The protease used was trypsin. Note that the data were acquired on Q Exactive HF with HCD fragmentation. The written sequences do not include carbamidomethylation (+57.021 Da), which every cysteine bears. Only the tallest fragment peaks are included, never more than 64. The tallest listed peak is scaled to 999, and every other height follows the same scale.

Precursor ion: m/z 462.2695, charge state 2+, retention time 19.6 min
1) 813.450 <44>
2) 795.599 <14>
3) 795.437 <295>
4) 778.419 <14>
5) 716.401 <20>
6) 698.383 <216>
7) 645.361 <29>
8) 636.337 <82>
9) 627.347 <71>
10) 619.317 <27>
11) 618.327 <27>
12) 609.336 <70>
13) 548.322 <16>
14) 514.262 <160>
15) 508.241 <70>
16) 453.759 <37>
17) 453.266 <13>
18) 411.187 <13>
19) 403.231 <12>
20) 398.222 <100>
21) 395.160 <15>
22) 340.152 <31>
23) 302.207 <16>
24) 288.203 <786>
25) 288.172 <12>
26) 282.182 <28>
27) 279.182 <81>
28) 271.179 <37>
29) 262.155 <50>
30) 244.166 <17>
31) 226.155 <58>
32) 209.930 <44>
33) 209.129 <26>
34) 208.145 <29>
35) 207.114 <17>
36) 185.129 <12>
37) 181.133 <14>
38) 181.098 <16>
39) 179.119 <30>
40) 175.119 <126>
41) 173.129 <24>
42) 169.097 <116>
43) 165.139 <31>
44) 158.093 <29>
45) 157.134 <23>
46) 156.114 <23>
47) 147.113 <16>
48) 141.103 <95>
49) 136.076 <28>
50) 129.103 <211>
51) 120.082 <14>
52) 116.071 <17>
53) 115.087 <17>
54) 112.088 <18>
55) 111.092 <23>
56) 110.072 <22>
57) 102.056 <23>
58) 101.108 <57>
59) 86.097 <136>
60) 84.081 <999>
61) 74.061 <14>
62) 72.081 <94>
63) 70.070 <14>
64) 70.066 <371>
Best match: KPAEHITK - fairly high, 90%
Modifications: none
Chemical formula: C41H70N12O12
Calculated monoisotopic mass: 922.5236 Da
Matched intensity: 55%
Bonds covered: 4 of 7
Neutral mass: 922.524 Da
Order not shown by the fragments: E4-T7
Peak labels: 84.081 -> imm K-NH3, 70.066 -> imm P, 795.437 -> y7, 698.383 -> y6, 129.103 -> y1-H2O, 86.097 -> imm L/I, 398.222 -> y7²⁺, 279.182 -> b3-H2O, 627.347 -> y5, 609.336 -> y5-H2O, 226.155 -> b2, 101.108 -> a1, 453.759 -> parent-NH3²⁺, 208.145 -> b2-H2O, 209.129 -> b2-NH3, 102.056 -> imm E, 110.072 -> imm H, 147.113 -> y1, 74.061 -> imm T, 453.266 -> parent-H2O²⁺